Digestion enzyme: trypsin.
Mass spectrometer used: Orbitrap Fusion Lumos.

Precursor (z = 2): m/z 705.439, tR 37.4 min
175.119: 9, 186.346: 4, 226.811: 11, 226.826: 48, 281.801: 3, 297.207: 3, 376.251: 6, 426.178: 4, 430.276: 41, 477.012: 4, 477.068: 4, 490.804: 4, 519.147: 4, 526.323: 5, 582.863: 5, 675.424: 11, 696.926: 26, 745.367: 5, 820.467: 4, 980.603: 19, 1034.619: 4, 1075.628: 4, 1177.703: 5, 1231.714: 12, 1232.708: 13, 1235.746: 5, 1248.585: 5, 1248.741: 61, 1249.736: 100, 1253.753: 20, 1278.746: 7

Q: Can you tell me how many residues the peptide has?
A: 8 residues in total.

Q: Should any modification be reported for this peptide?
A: Yes, namely a TMTpro tag on the N-terminus and a TMTpro tag on K2.

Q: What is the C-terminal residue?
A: Arginine, written R.

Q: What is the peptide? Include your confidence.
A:
- [TMTpro]-AK[TMTpro]GDALAR - 98%

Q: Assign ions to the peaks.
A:
175.119	y1
376.251	b1
430.276	y4
490.804	b4++
526.323	b5++
582.863	b6++
696.926	precursor-NH3++
980.603	b4
1034.619	y7

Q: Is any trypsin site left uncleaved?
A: 1 found, after K2.

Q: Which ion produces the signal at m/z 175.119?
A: m/z 175.119 is identified as y1, representing the last residue (R), charge 1+.

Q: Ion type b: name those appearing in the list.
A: b1, b4, b5 and b6.